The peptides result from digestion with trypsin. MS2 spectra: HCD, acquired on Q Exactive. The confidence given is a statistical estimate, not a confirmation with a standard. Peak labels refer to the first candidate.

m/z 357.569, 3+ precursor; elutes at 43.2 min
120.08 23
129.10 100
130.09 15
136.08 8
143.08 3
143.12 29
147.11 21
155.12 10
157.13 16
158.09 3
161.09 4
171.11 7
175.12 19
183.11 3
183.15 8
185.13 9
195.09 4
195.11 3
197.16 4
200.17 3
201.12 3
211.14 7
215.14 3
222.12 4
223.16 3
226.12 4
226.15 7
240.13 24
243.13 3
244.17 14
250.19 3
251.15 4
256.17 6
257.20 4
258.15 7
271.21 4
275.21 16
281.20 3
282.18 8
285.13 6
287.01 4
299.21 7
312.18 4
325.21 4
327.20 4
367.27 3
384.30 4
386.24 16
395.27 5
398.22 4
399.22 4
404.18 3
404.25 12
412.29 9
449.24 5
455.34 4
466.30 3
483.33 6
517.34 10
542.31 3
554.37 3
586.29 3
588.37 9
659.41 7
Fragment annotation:
147.11 y1
275.21 y2
404.25 y3
517.34 y4
588.37 y5
659.41 y6
299.21 b3
412.29 b4
483.33 b5
554.37 b6
129.10 y1-18
130.09 y1-17
257.20 y2-18
386.24 y3-18
211.14 b2-17
281.20 b3-18
282.18 b3-17
395.27 b4-17
466.30 b5-17
200.17 a2
271.21 a3
384.30 a4
455.34 a5
256.17 int(ALA)
327.20 int(ALAA)
Proposed sequence: KVALAAIEKK 99%
Mods: none
Chemical formula: C49H91N13O13
Share of listed intensity explained: 51%
Bond coverage: 7 of 9
Order not shown by the fragments: K1-A3